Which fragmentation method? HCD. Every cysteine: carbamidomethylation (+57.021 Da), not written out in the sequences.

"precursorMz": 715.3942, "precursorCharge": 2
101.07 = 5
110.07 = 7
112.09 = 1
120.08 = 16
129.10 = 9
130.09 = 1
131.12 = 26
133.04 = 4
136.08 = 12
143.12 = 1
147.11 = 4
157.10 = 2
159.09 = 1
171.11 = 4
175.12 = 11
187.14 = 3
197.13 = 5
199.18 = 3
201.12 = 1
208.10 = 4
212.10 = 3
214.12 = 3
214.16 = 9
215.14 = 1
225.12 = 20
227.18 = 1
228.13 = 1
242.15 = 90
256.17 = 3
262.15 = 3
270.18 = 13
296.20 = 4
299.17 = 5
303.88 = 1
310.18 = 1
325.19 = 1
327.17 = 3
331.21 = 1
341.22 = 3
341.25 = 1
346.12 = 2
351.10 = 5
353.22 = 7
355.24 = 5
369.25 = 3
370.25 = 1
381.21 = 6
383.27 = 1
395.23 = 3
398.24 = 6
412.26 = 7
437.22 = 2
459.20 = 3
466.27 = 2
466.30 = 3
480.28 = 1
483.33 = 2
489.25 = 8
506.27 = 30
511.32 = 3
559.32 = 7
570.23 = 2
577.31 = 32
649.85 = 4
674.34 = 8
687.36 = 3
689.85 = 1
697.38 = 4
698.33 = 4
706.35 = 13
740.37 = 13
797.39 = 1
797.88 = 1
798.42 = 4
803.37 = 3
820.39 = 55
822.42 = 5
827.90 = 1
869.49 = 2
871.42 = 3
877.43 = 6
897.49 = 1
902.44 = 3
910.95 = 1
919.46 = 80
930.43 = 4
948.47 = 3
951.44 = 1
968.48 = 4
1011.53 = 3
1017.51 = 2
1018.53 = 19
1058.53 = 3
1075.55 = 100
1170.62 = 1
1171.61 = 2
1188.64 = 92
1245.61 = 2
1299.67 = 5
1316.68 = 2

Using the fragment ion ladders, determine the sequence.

The 2+ precursor at m/z 715.3942 corresponds to a neutral mass of 1428.774 Da.

Starting from water plus a proton (19.018), the y series reads from the C-terminus:
y1 175.12: +156.10 = R
y2 262.15: +87.03 = S
y4 506.27: +244.12 = perhaps F + P, or L/I + M (order unknown)
y5 577.31: +71.04 = A
y6 706.35: +129.04 = E
y7 820.39: +114.04 = N
y8 919.46: +99.07 = V
y9 1018.53: +99.07 = V
y10 1075.55: +57.02 = G
y11 1188.64: +113.09 = L/I
MH+ exceeds the last y ion by 241.14, corresponding to perhaps L/I + Q (order unknown)

The b-ion series, read from the N-terminus, with a start of 1.007 (one proton):
b2 242.15: +241.14 = perhaps L/I + Q (order unknown)
b3 355.24: +113.09 = L/I
b4 412.26: +57.02 = G
b5 511.32: +99.06 = V

Putting the steps together: <241.14>LGVVNEA<244.12>SR. This is not a full sequence. Read L as L or I.

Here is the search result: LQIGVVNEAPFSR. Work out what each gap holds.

- LQ: calculated 241.143, observed 241.14
- PF: calculated 244.121, observed 244.12
Calculated mass 1428.773 Da; observed 1428.774 Da.

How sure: 99%
Peak assignments: y10 (1075.55); y11 (1188.64); b2 (242.15); y8 (919.46); y7 (820.39); y5 (577.31); y4 (506.27); b2-NH3 (225.12); y9 (1018.53); imm(F) (120.08); y6 (706.35); internal IGV (270.18); y1 (175.12); a2 (214.16); internal GV-CO (129.10); y4-NH3 (489.25); b4 (412.26); internal QIGV (398.24); y12-NH3 (1299.67); internal QIG (299.17); b3 (355.24); imm(Q) (101.07); y12-H2O²⁺ (649.85); internal IG (171.11); y8-NH3 (902.44); internal IGVV (369.25); y10-NH3 (1058.53); y7-NH3 (803.37); internal GVV (256.17); y2 (262.15); b4-NH3 (395.23); b5 (511.32); internal VN (214.12); a5 (483.33); internal GV (157.10); y11-NH3 (1171.61); imm(R-NH3) (112.09); internal IG-CO (143.12); y11-H2O (1170.62)